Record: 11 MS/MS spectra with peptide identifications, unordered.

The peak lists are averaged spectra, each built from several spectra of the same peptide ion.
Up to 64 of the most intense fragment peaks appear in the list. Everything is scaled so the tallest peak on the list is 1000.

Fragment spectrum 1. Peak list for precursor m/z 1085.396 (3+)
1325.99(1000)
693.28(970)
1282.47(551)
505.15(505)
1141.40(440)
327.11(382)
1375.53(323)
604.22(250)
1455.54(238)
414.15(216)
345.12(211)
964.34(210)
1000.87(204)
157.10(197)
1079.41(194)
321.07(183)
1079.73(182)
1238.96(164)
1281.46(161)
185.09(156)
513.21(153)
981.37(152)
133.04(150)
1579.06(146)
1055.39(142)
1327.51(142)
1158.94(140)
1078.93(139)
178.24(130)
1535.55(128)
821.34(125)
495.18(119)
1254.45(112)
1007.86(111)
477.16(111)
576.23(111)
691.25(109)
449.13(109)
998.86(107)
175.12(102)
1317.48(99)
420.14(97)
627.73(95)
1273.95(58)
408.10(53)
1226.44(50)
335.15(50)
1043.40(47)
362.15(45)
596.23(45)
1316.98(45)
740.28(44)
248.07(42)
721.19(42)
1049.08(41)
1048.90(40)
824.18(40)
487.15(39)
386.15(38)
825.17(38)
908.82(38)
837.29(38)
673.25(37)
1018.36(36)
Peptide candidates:
1) PSC(+57.02)C(+57.02)VSSC(+57.02)C(+57.02)RPQC(+57.02)C(+57.02)QSVC(+57.02)C(+57.02)QPTC(+57.02)C(+57.02)R (99%)
Assignments: y20^2+ (1325.99), y5 (693.28), y19^2+ (1282.47), b4 (505.15), y8 (1141.40), b3-H2O (327.11), y21^2+ (1375.53), b5 (604.22), b3 (345.12), b15^2+ (964.34), y15^2+ (1000.87), a2 (157.10), C(+57.02)C(+57.02) internal (321.07), precursor-NH3^3+ (1079.73), y18^2+ (1238.96), b20^2+ (1281.46), b2 (185.09), y7 (981.37), immonium C(cam) (133.04), y24^2+ (1579.06), y10 (1327.51), y17^2+ (1158.94), y16^2+ (1078.93), y23^2+ (1535.55), y6 (821.34), y3 (495.18), b10 (1254.45), b16^2+ (1007.86), a4 (477.16), a5 (576.23), b6 (691.25), QC(+57.02)C(+57.02) internal (449.13), b16-H2O^2+ (998.86), y1 (175.12), y20-NH3^2+ (1317.48), C(+57.02)C(+57.02)V internal (420.14), b10^2+ (627.73), y19-NH3^2+ (1273.95), SC(+57.02)C(+57.02) internal (408.10), y2 (335.15), y4 (596.23), y20-H2O^2+ (1316.98), b12^2+ (740.28), SC(+57.02) internal (248.07), b4-H2O (487.15), PQC(+57.02) internal (386.15), b6-H2O (673.25)

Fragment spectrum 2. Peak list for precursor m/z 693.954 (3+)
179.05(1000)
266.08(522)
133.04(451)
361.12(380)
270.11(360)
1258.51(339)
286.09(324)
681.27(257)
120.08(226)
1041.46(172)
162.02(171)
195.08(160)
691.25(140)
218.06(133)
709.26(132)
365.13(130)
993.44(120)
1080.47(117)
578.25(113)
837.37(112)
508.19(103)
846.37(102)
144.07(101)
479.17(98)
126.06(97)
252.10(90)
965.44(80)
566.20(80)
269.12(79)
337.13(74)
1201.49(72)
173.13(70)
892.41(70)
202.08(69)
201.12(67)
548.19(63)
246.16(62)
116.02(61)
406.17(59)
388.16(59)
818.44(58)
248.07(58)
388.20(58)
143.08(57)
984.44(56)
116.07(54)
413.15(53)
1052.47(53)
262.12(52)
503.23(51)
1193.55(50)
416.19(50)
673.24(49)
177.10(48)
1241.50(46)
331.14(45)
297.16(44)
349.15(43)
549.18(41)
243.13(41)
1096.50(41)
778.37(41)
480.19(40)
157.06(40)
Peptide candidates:
1) (+42.01)-TC(+57.02)GFNSIGC(+57.02)GFRPGNFSC(+57.02) (99%)
Assignments: y1 (179.05), y2 (266.08), immonium C(cam) (133.04), b3 (361.12), y11 (1258.51), b2-H2O (286.09), y6 (681.27), immonium F (120.08), y9 (1041.46), b6-H2O (691.25), C(+57.02)G internal (218.06), b6 (709.26), C(+57.02)GF internal (365.13), y7 (837.37), b4 (508.19), b1 (144.07), C(+57.02)GFN internal (479.17), y5-H2O (566.20), PGN internal (269.12), y10 (1201.49), SI-CO internal (173.13), NS internal (202.08), SI internal (201.12), GFNS internal (406.17), IGC(+57.02)G internal (388.16), y2-H2O (248.07), y8 (984.44), a1 (116.07), y3 (413.15), FN internal (262.12), PGNFS internal (503.23), PGNF internal (416.19), IGC(+57.02) internal (331.14), FNS internal (349.15), a4 (480.19)

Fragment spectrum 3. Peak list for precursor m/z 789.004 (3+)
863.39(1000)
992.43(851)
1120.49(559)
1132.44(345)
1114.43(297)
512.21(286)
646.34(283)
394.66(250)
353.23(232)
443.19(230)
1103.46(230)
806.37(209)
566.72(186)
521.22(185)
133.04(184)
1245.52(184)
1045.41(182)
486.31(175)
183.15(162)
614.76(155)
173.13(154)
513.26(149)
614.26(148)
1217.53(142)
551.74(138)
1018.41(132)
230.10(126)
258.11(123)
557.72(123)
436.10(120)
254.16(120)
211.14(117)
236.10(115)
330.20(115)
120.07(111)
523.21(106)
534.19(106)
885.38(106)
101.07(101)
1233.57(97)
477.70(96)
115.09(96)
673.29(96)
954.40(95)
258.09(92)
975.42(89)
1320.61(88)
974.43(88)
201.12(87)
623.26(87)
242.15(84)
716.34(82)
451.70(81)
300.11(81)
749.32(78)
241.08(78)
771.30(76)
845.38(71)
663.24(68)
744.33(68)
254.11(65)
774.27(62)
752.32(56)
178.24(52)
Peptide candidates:
1) RPVC(+57.02)C(+57.02)DPC(+57.02)SLQEGC(+57.02)C(+57.02)RPIT (99%)
Assignments: y7 (863.39), y8 (992.43), y9 (1120.49), b9 (1132.44), b9-H2O (1114.43), y5 (646.34), b6^2+ (394.66), b3 (353.23), b7^2+ (443.19), y9-NH3 (1103.46), y6 (806.37), b9^2+ (566.72), immonium C(cam) (133.04), b10 (1245.52), b8 (1045.41), y4 (486.31), PI-CO internal (183.15), b10-H2O^2+ M+1 (614.76), SL-CO internal (173.13), b4 (513.26), b10-H2O^2+ (614.26), a10 (1217.53), y9-H2O^2+ (551.74), b16^2+ (1018.41), PC(+57.02)-CO internal (230.10), QE internal (258.11), b9-H2O^2+ (557.72), C(+57.02)C(+57.02)D internal (436.10), b2 (254.16), PI internal (211.14), y3 (330.20), y1 (120.07), b8^2+ (523.21), GC(+57.02)C(+57.02)R internal (534.19), b7 (885.38), immonium Q (101.07), y10 (1233.57), b5 (673.29), PC(+57.02) internal (258.09), y8-H2O M+1 (975.42), y11 (1320.61), y8-H2O (974.43), SL internal (201.12), b10^2+ (623.26), LQ internal (242.15), b6-NH3 (771.30), y7-H2O (845.38)

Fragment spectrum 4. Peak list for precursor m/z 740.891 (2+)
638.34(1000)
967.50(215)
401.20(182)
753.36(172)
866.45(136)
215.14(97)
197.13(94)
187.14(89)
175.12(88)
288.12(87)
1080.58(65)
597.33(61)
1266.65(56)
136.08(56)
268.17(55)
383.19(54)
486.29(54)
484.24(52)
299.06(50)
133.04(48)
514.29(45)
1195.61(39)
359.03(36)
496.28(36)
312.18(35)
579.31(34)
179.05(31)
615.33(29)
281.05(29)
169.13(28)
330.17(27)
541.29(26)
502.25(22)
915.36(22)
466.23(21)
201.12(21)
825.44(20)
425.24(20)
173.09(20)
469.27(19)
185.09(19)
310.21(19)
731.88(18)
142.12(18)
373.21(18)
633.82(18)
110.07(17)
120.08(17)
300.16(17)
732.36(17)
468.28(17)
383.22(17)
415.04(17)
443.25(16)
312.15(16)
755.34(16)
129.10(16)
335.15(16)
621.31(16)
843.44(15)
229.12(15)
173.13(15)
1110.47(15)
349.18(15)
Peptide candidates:
1) LTADLTLDPGTAHR (99%)
Assignments: y6 (638.34), y9 (967.50), b4 (401.20), y7 (753.36), y8 (866.45), b2 (215.14), b2-H2O (197.13), a2 (187.14), y1 (175.12), TAD internal (288.12), y10 (1080.58), b6-H2O (597.33), y12 (1266.65), b3-H2O (268.17), b4-H2O (383.19), a5 (486.29), b5 (514.29), y11 (1195.61), b5-H2O (496.28), y2 (312.18), b6 (615.33), DLT internal (330.17), y5 (541.29), DL-CO internal (201.12), b8-H2O (825.44), TA internal (173.09), precursor-H2O^2+ (731.88), a4 (373.21), y12^2+ (633.82), immonium H (110.07), ADL internal (300.16), y3 (383.22), DLTL internal (443.25), DLT-H2O internal (312.15), y6-NH3 (621.31), b8 (843.44), DL internal (229.12)

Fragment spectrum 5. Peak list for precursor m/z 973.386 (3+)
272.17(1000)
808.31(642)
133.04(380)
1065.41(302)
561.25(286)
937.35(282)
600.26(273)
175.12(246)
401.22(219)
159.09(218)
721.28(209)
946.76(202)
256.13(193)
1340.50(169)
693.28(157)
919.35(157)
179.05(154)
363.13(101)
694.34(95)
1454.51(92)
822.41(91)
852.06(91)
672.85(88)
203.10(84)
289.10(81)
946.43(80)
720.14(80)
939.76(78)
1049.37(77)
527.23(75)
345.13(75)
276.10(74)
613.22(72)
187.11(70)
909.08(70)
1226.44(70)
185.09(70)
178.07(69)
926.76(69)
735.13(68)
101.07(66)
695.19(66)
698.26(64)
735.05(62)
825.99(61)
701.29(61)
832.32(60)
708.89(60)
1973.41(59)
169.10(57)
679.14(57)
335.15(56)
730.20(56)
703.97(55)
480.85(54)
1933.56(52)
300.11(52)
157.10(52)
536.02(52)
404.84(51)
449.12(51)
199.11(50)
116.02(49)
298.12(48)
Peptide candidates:
1) VSSPSTC(+57.02)TGSSWQVDNC(+57.02)QESC(+57.02)C(+57.02)EPR (90%)
Assignments: y2 (272.17), y6 (808.31), immonium C(cam) (133.04), y8 (1065.41), y4 (561.25), y7 (937.35), y1 (175.12), y3 (401.22), immonium W (159.09), y5 (721.28), b3-H2O (256.13), y7-H2O (919.35), TC(+57.02)T internal (363.13), y11 (1454.51), C(+57.02)Q internal (289.10), TC(+57.02)T-H2O internal (345.13), y9^2+ (613.22), b2 (187.11), SP internal (185.09), immonium Q (101.07), b7-H2O (701.29), y13-H2O^2+ (832.32), b2-H2O (169.10), SP-CO internal (157.10)

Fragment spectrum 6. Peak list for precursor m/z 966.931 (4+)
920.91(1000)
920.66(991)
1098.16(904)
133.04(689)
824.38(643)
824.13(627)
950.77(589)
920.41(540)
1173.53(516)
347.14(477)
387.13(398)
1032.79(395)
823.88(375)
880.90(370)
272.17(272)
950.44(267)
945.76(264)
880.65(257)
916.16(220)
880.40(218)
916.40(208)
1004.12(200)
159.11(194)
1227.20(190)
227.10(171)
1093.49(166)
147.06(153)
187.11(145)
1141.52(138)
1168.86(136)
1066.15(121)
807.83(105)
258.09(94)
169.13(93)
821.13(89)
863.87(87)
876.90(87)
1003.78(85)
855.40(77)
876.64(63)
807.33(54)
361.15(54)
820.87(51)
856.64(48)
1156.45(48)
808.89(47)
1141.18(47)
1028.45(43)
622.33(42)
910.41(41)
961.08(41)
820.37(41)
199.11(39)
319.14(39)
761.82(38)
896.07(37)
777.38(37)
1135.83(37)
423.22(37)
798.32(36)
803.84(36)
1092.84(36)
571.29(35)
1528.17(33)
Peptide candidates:
1) SVC(+57.02)PEPVSC(+57.02)PSTSC(+57.02)RPLSC(+57.02)SPGSSASAIC(+57.02)RPTC(+57.02)PR (90%)
Assignments: y33^4+ M+2 (920.91), y33^4+ M+1 (920.66), y30^3+ (1098.16), immonium C(cam) (133.04), y26^3+ M+1 (950.77), y33^4+ (920.41), b3 (347.14), C(+57.02)PE internal (387.13), y28^3+ (1032.79), y32^4+ M+2 (880.90), y2 (272.17), y26^3+ (950.44), y32^4+ M+1 (880.65), y32^4+ (880.40), y27^3+ M+1 (1004.12), a2 (159.11), b2 (187.11), y31^3+ M+1 (1141.52), y27^3+ (1003.78), LSC(+57.02) internal (361.15), y15^2+ (808.89), y31^3+ (1141.18), a3 (319.14), PEPV internal (423.22)

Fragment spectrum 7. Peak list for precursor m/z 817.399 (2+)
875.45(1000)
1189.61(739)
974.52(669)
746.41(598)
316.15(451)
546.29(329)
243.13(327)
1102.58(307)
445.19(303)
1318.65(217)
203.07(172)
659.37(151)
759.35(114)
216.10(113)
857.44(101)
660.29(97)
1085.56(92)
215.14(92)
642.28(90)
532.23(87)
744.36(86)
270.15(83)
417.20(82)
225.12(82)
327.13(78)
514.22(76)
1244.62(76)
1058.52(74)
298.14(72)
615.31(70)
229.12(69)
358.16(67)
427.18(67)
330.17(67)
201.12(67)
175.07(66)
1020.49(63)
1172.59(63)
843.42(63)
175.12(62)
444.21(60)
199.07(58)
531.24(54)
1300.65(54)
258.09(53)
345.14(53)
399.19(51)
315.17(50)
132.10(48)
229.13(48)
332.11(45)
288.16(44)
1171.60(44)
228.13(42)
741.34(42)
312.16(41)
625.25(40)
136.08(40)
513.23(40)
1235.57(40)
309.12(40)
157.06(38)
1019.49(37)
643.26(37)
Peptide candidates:
1) SDLESQVESLREEL (99%)
Assignments: y7 (875.45), y10 (1189.61), y8 (974.52), y6 (746.41), b3 (316.15), y4 (546.29), y2-H2O (243.13), y9 (1102.58), b4 (445.19), y11 (1318.65), b2 (203.07), y5 (659.37), b7 (759.35), SQ internal (216.10), y7-H2O (857.44), b6 (660.29), y9-NH3 (1085.56), b6-H2O (642.28), b5 (532.23), a4 (417.20), ESQ-H2O internal (327.13), b5-H2O (514.22), b11 (1244.62), b3-H2O (298.14), DL internal (229.12), DLE internal (358.16), b4-H2O (427.18), LES internal (330.17), SL internal (201.12), a2 (175.07), y10-H2O M+1 (1172.59), ESQV internal (444.21), y11-H2O (1300.65), ESQ internal (345.14), SQV internal (315.17), y1 (132.10), a3 (288.16), y10-H2O (1171.60), QV internal (228.13), b7-H2O (741.34), LES-H2O internal (312.16), b6-NH3 (643.26)

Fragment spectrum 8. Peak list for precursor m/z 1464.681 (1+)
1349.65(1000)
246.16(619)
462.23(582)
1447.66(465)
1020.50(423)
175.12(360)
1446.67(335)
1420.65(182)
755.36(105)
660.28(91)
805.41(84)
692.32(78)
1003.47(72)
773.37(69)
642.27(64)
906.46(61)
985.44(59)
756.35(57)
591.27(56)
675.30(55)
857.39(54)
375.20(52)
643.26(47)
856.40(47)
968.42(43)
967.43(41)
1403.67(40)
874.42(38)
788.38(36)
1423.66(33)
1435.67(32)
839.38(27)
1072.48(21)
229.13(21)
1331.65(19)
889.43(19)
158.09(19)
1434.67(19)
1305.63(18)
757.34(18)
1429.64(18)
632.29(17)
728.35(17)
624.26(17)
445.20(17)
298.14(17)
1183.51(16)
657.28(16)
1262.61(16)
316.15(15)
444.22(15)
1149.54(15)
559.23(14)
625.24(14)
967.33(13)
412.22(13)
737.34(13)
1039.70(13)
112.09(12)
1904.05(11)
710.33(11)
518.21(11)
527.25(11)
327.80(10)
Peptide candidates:
1) DSLENTLTESEAR (99%)
Assignments: y12 (1349.65), y2 (246.16), y4 (462.23), precursor-NH3 (1447.66), y9 (1020.50), y1 (175.12), precursor-H2O (1446.67), b7-H2O (755.36), b6 (660.28), y7 (805.41), y6 (692.32), b9 (1003.47), b7 (773.37), b6-H2O (642.27), y8 (906.46), b9-H2O (985.44), b7-NH3 (756.35), y5 (591.27), y6-NH3 (675.30), b8-NH3 (857.39), y3 (375.20), b6-NH3 (643.26), b8-H2O (856.40), b8 (874.42), y7-NH3 (788.38), b10-H2O (1072.48), y12-H2O (1331.65), y8-NH3 (889.43), b7-NH3 M+1 (757.34), a6 (632.29), y11 (1262.61), b3 (316.15), y4-H2O (444.22), y10 (1149.54), b5 (559.23), immonium R-NH3 (112.09)

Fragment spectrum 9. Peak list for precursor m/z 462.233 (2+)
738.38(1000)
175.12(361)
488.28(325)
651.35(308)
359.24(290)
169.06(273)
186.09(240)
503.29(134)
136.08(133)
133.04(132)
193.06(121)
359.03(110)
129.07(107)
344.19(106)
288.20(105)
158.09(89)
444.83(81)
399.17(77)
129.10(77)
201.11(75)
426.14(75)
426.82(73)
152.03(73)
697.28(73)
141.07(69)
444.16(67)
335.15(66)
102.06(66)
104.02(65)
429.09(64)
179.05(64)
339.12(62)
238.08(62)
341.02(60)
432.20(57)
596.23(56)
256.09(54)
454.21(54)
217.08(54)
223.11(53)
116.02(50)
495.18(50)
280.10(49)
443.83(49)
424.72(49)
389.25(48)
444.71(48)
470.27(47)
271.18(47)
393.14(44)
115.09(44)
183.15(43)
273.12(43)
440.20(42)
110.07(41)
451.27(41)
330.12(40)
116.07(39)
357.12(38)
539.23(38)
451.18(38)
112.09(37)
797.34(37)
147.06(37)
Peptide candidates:
1) GQSYEAIR (99%)
Assignments: y6 (738.38), y1 (175.12), y4 (488.28), y5 (651.35), y3 (359.24), b2-NH3 (169.06), b2 (186.09), immonium Y (136.08), y2 (288.20), a2 (158.09), immonium E (102.06), b3-NH3 (256.09), y7-H2O^2+ (424.72), y4-H2O (470.27), y2-NH3 (271.18), b3 (273.12), SYEA internal (451.18), immonium R-NH3 (112.09)

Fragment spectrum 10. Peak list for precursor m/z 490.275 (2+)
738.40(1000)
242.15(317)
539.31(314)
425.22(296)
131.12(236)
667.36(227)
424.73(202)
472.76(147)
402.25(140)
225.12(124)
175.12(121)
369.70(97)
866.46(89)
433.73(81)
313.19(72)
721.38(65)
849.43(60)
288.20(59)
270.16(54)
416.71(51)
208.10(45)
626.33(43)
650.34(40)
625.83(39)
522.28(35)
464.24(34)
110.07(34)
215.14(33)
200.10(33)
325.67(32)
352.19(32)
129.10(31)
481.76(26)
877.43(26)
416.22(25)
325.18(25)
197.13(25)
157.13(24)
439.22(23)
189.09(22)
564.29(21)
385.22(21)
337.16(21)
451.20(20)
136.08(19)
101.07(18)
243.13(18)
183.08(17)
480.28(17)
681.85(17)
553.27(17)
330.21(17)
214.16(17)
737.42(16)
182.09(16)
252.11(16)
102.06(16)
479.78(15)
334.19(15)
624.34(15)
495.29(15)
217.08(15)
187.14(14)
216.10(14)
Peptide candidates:
1) LQAQHNLR (99%)
Assignments: y6 (738.40), b2 (242.15), y4 (539.31), y7-NH3^2+ (425.22), y5 (667.36), y3 (402.25), b2-NH3 (225.12), y1 (175.12), y6^2+ (369.70), y7 (866.46), y7^2+ (433.73), b3 (313.19), y6-NH3 (721.38), y7-NH3 (849.43), y2 (288.20), y4^2+ (270.16), y5-NH3 (650.34), y4-NH3 (522.28), immonium H (110.07), QA internal (200.10), y5-NH3^2+ (325.67), precursor-NH3^2+ (481.76), y3-NH3 (385.22), AQH internal (337.16), AQHN internal (451.20), immonium Q (101.07), a2 (214.16), HN internal (252.11), y5^2+ (334.19)

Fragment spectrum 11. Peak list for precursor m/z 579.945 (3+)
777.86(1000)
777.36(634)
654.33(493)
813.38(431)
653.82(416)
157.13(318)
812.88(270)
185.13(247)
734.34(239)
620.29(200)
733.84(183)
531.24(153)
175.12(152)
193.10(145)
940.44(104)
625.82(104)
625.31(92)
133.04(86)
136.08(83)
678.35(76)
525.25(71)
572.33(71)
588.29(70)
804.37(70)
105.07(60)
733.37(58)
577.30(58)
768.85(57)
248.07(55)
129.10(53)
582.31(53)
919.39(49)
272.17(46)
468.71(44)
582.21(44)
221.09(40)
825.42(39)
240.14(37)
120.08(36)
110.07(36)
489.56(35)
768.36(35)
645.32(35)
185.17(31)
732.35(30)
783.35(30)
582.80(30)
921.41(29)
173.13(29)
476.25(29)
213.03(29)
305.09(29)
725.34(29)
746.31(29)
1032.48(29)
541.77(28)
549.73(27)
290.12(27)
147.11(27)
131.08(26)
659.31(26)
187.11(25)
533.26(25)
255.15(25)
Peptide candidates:
1) LASC(+57.02)GSLLC(+57.02)RPTC(+57.02)SR (99%)
Assignments: y13^2+ M+1 (777.86), y13^2+ (777.36), y11^2+ M+1 (654.33), y14^2+ M+1 (813.38), y11^2+ (653.82), a2 (157.13), y14^2+ (812.88), b2 (185.13), y12^2+ M+1 (734.34), y5 (620.29), y12^2+ (733.84), y1 (175.12), y10^2+ M+1 (625.82), y10^2+ (625.31), immonium C(cam) (133.04), y8^2+ (525.25), y13-H2O^2+ M+1 (768.85), SC(+57.02) internal (248.07), y7-NH3 (919.39), y7^2+ (468.71), y12^3+ (489.56), y13-H2O^2+ (768.36), SC(+57.02)G internal (305.09), y8-NH3 (1032.48)

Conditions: The sample originates from Homo sapiens. Fragment ions were generated by HCD.